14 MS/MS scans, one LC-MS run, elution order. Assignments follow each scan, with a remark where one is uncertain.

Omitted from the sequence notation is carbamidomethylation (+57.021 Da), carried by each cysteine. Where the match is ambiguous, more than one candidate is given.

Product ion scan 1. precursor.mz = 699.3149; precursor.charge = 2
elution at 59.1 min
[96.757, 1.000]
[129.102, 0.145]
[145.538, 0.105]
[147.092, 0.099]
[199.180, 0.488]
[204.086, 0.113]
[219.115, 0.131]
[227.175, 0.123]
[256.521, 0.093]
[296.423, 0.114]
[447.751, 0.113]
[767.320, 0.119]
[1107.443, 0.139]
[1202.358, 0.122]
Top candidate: LLM[Oxidation]EQCAQTCK (60%)
Peaks accounted for: 129.102 = y1-H2O+; 199.180 = a2+; 227.175 = b2+; 767.320 = y6+

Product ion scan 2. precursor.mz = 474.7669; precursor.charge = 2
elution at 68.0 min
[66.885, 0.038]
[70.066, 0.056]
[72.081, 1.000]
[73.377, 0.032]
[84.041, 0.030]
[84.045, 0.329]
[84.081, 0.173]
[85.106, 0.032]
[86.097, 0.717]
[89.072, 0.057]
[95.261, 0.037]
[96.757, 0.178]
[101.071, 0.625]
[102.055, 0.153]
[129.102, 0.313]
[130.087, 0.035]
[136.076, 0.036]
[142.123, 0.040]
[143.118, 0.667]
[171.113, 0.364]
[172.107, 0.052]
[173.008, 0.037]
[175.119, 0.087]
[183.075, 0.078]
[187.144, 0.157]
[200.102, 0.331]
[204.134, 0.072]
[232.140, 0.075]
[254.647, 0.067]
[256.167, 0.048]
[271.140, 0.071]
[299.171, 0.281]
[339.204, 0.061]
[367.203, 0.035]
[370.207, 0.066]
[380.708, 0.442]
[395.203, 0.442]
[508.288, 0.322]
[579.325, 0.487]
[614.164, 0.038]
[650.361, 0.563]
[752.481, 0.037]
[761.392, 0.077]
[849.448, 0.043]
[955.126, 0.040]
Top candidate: VAQAAIYGR (99%)
Theoretical neutral mass: 947.5189 Da
Peaks accounted for: 72.081 = Imm-V; 84.045 = Imm-Q-NH3; 86.097 = Imm-L/I; 101.071 = Imm-Q; 136.076 = Imm-Y; 143.118 = a2+; 171.113 = b2+; 172.107 = int AQ-CO; 175.119 = y1+; 200.102 = int AQ; 232.140 = y2+; 254.647 = y4++; 256.167 = int AAI; 271.140 = int AQA; 299.171 = b3+; 370.207 = b4+; 395.203 = y3+; 508.288 = y4+; 579.325 = y5+; 650.361 = y6+; 761.392 = y7-NH3+; 849.448 = y8+

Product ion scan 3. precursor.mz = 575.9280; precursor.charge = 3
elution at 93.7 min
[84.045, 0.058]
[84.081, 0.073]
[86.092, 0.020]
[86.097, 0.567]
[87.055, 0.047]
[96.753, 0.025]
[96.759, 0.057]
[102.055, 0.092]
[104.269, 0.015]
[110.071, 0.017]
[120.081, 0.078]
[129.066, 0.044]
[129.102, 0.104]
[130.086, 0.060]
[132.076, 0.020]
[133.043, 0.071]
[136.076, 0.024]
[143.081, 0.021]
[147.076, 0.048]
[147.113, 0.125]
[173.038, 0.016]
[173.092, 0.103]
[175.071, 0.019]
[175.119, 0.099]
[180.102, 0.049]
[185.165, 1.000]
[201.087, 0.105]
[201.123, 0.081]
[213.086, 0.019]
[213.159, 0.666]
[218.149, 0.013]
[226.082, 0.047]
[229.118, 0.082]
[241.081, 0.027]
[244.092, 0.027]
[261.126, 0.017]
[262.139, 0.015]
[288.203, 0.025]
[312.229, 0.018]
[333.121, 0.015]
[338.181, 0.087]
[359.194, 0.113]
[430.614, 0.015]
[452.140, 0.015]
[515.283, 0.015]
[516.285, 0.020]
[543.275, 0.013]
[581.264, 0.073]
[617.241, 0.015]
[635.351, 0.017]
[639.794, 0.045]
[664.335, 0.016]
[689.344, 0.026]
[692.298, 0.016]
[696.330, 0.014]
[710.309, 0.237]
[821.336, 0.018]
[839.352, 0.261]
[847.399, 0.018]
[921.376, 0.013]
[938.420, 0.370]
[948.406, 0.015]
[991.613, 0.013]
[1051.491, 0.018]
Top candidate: SSCITCAVHGNFSGTK (90%)
Theoretical neutral mass: 1724.7610 Da
Peaks accounted for: 84.081 = Imm-K-NH3; 86.097 = Imm-L/I; 87.055 = Imm-N; 110.071 = Imm-H; 120.081 = Imm-F; 129.102 = y1-H2O+; 130.086 = y1-NH3+; 133.043 = Imm-C(cam); 147.076 = a2+; 147.113 = y1+; 175.071 = b2+; 639.794 = y12++; 696.330 = y13++; 847.399 = y8+

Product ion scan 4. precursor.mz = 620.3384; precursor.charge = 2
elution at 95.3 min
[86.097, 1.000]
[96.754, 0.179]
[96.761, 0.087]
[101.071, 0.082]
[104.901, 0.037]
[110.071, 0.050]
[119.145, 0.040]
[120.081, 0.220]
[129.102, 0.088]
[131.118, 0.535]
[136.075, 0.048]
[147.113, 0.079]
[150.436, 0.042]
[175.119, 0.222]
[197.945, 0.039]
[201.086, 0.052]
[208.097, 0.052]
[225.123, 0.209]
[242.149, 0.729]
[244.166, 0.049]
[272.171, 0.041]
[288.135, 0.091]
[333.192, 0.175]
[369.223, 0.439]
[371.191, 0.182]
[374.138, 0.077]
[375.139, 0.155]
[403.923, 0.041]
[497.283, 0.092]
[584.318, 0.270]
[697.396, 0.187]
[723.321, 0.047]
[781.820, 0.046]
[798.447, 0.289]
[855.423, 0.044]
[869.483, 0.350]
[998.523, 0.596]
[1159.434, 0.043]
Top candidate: LQEATLSQPPR (99%)
Theoretical neutral mass: 1238.6619 Da
Peaks accounted for: 86.097 = Imm-L/I; 101.071 = Imm-Q; 175.119 = y1+; 201.086 = int EA; 225.123 = b2-NH3+; 242.149 = b2+; 272.171 = y2+; 369.223 = y3+; 371.191 = b3+; 497.283 = y4+; 584.318 = y5+; 697.396 = y6+; 798.447 = y7+; 869.483 = y8+; 998.523 = y9+

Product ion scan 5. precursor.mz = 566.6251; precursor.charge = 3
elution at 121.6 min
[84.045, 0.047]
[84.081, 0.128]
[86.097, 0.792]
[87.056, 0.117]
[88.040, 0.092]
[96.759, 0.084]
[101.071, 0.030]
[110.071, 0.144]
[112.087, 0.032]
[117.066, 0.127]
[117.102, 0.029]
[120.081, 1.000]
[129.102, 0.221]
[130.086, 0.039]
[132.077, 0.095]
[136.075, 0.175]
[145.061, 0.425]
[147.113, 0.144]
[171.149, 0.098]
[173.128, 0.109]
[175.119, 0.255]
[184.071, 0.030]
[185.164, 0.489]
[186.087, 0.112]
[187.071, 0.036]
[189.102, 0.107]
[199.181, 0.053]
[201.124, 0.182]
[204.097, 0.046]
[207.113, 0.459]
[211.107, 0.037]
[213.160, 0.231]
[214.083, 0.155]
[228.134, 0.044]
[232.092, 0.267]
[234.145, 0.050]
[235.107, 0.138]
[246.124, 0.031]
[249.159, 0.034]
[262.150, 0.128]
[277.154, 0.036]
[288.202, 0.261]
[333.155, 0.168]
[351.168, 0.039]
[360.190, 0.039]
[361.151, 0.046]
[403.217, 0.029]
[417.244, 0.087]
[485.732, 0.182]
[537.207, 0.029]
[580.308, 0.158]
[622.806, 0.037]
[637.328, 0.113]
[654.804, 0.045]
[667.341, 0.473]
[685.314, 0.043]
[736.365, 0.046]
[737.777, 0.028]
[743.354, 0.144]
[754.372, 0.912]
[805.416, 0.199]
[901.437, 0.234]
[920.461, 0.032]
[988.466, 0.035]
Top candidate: VLVQSDHNPAFVESR (90%)
Theoretical neutral mass: 1696.8533 Da
Peaks accounted for: 84.045 = Imm-E-H2O; 86.097 = Imm-L/I; 87.056 = Imm-N; 88.040 = Imm-D; 101.071 = Imm-Q; 110.071 = Imm-H; 112.087 = Imm-R-NH3; 120.081 = Imm-F; 175.119 = y1+; 185.164 = a2+; 213.160 = b2+; 262.150 = y2+; 403.217 = y7++; 637.328 = y5+; 685.314 = y12-NH3++; 743.354 = y13++; 805.416 = y7+; 901.437 = y8-H2O+
Probably co-isolated: SGSFSSYELR (2+), giving 145.061 = b2+; 232.092 = b3+; 288.202 = y2+; 417.244 = y3+; 580.308 = y4+; 667.341 = y5+; 754.372 = y6+; 988.466 = y8+

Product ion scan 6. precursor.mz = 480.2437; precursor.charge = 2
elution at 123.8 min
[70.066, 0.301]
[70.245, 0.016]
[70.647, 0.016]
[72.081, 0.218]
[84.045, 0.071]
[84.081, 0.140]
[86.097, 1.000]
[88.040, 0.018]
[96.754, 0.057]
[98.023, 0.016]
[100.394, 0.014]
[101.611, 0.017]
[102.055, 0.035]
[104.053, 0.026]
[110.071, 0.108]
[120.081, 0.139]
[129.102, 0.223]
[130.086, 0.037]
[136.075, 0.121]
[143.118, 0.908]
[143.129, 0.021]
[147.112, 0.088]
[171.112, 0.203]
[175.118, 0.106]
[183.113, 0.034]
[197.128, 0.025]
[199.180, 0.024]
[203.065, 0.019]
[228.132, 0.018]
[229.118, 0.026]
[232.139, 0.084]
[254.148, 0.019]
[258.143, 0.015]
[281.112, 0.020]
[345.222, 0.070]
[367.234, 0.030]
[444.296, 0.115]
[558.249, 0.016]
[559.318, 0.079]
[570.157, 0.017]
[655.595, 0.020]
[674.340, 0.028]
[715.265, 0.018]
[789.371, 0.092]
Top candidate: GLDDDVIGR (99%)
Theoretical neutral mass: 958.4720 Da
Peaks accounted for: 72.081 = Imm-V; 86.097 = Imm-L/I; 88.040 = Imm-D; 143.118 = a2+; 171.112 = b2+; 175.118 = y1+; 229.118 = int LD; 232.139 = y2+; 258.143 = a3+; 345.222 = y3+; 444.296 = y4+; 559.318 = y5+; 674.340 = y6+; 789.371 = y7+

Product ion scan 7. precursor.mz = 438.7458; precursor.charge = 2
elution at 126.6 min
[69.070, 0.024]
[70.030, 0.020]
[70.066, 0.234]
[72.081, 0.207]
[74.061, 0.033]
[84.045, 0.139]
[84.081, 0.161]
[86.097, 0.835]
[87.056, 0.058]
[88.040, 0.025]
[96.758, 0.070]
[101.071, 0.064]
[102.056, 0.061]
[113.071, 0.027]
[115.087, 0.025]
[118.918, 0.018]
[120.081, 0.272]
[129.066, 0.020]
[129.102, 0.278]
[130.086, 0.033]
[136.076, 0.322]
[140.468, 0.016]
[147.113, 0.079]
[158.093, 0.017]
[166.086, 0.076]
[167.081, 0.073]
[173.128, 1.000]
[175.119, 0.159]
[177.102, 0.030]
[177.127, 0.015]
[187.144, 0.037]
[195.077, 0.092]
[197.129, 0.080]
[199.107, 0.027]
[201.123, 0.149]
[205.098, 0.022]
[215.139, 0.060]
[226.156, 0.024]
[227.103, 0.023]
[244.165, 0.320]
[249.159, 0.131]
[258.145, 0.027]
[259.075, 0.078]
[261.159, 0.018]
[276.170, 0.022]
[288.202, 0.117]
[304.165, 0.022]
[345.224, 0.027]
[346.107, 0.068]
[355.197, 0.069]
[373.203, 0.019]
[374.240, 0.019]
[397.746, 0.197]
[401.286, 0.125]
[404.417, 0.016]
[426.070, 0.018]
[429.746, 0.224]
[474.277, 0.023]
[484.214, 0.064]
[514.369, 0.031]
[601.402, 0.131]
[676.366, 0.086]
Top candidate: SLGFVEPK (95%)
Theoretical neutral mass: 875.4753 Da
Peaks accounted for: 70.066 = Imm-P; 72.081 = Imm-V; 84.045 = Imm-E-H2O; 84.081 = Imm-K-NH3; 86.097 = Imm-L/I; 102.056 = Imm-E; 120.081 = Imm-F; 129.102 = y1-H2O+; 130.086 = y1-NH3+; 147.113 = y1+; 173.128 = a2+; 177.102 = int GF-CO; 199.107 = int EP-CO; 201.123 = b2+; 205.098 = int GF; 226.156 = y2-H2O+; 227.103 = int EP; 244.165 = y2+; 258.145 = b3+; 304.165 = int GFV; 355.197 = y3-H2O+; 373.203 = y3+; 676.366 = y6+

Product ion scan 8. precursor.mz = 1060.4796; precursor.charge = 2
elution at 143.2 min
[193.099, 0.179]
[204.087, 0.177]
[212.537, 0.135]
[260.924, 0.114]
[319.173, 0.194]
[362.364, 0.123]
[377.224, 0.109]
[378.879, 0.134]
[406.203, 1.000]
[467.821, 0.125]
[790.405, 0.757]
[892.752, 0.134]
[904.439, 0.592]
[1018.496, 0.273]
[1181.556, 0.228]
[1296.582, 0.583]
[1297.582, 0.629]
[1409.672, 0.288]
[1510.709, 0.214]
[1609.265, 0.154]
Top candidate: GYSSSQTLDYNNPSSISGSR (90%)
Theoretical neutral mass: 2118.9454 Da
Peaks accounted for: 193.099 = a2+; 319.173 = y3+; 406.203 = y4+; 790.405 = y8+; 904.439 = y9+; 1018.496 = y10+; 1181.556 = y11+; 1296.582 = y12+; 1297.582 = y12+ isotope; 1409.672 = y13+; 1510.709 = y14+

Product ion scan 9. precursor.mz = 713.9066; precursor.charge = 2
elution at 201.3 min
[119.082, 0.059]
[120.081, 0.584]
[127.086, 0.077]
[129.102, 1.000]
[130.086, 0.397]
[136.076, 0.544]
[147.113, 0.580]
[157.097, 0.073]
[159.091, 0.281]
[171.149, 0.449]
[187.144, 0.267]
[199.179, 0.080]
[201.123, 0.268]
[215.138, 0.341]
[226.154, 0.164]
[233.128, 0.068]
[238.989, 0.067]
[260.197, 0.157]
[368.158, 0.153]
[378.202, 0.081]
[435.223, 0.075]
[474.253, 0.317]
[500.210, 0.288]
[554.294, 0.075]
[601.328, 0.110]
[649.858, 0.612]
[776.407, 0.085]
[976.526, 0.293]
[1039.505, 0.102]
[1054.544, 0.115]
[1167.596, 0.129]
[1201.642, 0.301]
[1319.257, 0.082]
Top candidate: KPPNNLFDQILK (90%)
Theoretical neutral mass: 1425.7980 Da
Peaks accounted for: 120.081 = Imm-F; 129.102 = y1-H2O+; 130.086 = y1-NH3+; 147.113 = y1+; 226.154 = b2+; 260.197 = y2+; 601.328 = y10++; 649.858 = y11++; 1054.544 = b9+; 1167.596 = b10+; 1201.642 = y10+

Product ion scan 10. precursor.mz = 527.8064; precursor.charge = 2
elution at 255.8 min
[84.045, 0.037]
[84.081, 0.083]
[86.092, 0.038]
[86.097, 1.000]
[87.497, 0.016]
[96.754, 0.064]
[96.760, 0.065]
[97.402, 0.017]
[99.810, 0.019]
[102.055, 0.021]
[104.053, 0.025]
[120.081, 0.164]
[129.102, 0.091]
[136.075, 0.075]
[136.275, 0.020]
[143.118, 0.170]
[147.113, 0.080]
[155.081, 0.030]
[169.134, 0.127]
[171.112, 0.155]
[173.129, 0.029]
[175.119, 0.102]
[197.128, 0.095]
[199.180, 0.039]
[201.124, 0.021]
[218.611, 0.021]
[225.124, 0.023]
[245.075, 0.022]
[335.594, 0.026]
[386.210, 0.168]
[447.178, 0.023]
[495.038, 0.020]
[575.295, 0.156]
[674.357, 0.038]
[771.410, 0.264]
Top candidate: GILPVVWDR (99%)
Theoretical neutral mass: 1053.5971 Da
Peaks accounted for: 86.097 = Imm-L/I; 143.118 = a2+; 169.134 = int PV-CO; 171.112 = b2+; 175.119 = y1+; 197.128 = int PV; 386.210 = y6++; 575.295 = y4+; 674.357 = y5+; 771.410 = y6+

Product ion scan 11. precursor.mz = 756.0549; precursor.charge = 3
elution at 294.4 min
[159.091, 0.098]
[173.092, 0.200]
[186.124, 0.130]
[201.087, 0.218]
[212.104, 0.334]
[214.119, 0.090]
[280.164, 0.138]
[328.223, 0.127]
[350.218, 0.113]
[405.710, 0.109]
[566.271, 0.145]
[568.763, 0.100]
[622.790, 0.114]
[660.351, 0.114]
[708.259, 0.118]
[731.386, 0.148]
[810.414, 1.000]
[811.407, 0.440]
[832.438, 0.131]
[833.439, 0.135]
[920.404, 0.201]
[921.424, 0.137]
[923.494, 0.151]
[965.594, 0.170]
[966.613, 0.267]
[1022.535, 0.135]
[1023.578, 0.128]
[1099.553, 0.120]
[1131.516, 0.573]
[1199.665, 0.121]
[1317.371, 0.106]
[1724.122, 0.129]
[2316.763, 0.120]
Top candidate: VLHPDENDPNIVLPFNAYAK (90%)
Theoretical neutral mass: 2265.1430 Da
Peaks accounted for: 350.218 = b3+; 405.710 = y7++; 622.790 = b11++; 731.386 = y13++; 810.414 = y7+; 920.404 = b8+; 923.494 = y8+; 1131.516 = b10+

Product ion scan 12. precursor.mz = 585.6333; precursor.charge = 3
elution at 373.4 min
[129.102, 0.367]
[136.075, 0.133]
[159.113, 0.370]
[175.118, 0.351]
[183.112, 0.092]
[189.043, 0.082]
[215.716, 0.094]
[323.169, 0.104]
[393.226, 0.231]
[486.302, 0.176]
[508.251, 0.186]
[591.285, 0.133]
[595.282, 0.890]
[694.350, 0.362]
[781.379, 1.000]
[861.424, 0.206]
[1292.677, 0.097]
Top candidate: KWEFVNGLSVSDFAR (99%)
Theoretical neutral mass: 1753.8788 Da
Peaks accounted for: 175.118 = y1+; 393.226 = y3+; 508.251 = y4+; 591.285 = b4+; 595.282 = y5+; 694.350 = y6+; 781.379 = y7+; 861.424 = b7+

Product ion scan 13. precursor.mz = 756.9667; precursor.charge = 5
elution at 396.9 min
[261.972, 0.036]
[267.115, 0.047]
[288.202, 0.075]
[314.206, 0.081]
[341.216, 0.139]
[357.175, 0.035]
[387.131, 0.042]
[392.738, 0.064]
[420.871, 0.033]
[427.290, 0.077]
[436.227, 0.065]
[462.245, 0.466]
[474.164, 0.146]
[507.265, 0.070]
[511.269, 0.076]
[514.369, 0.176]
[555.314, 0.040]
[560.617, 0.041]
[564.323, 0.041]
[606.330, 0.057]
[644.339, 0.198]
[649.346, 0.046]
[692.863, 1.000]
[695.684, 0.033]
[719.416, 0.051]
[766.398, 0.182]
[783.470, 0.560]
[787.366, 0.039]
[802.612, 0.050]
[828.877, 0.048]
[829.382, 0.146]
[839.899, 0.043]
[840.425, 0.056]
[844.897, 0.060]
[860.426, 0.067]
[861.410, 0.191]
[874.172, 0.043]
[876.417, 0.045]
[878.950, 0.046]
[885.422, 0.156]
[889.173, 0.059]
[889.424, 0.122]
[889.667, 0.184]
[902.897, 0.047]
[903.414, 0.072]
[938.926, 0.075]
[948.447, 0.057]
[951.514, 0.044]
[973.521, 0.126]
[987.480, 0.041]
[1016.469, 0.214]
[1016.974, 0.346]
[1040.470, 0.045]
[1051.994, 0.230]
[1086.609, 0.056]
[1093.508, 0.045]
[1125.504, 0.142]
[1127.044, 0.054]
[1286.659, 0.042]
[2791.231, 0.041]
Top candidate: NILFSHLDDNERSDIFDAM[Oxidation]FPCESKPGDIIIR (90%)
Theoretical neutral mass: 3779.7923 Da
Peaks accounted for: 288.202 = y2+; 341.216 = b3+; 387.131 = int PCE; 462.245 = y12+++; 474.164 = int PCES; 511.269 = y13+++; 514.369 = y4+; 555.314 = y10-H2O++; 564.323 = y10++; 644.339 = y11++; 692.863 = y12++; 766.398 = y13++; 783.470 = y7+; 828.877 = b14++; 876.417 = b15-H2O++; 885.422 = b15++; 1016.469 = b17++; 1016.974 = b17++ isotope; 1051.994 = b18++; 1125.504 = b19++

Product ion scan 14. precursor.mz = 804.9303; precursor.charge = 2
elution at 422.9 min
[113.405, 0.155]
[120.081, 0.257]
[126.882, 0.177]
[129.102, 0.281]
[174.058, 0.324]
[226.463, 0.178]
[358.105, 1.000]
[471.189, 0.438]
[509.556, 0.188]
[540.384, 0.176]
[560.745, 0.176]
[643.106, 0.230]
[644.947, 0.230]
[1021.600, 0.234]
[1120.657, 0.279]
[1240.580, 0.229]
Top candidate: [Acetyl]-MDSIVLDVTLYAVK (60%)
Peaks accounted for: 129.102 = y1-H2O+; 174.058 = b1+; 358.105 = b3-H2O+; 471.189 = b4-H2O+; 1021.600 = y9+; 1120.657 = y10+

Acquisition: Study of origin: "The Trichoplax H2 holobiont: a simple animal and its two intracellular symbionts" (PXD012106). Sample origin: Trichoplax sp. H2. Conditions of this sample: material: whole animals. Protein cleavage by trypsin. Instrument used: Q Exactive. Fragmentation used: HCD.